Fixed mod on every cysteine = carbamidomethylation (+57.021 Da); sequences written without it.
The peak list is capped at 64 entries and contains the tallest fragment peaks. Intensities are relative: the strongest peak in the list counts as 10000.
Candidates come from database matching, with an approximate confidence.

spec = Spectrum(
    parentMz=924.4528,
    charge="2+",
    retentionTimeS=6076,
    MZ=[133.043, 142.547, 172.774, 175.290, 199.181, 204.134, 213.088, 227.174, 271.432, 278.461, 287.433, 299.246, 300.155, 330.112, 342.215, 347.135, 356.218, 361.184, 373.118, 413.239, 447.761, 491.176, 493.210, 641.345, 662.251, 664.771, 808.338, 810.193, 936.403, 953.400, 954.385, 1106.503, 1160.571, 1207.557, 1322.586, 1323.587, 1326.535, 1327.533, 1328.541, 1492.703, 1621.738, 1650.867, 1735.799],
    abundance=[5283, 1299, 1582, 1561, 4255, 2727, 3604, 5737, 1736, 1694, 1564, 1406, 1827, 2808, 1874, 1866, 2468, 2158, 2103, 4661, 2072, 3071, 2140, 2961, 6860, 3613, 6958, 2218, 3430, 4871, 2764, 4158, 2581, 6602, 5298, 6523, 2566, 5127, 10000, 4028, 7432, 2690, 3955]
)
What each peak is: nothing assigned
Sequences that fit: no confident match
Precursor neutral mass: 1846.891 Da

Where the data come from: Sample origin: Homo sapiens. Sample conditions: material: cell line lysate, R-catcher-enriched proteins; treatment: R-catcher pull-down (N-terminal arginylation binder); extract: whole-protein tryptic digest, high-pH RPLC fractionated; fraction: high-pH fraction 08. The proteins were cleaved with trypsin. Data were collected with HCD fragmentation on Q Exactive.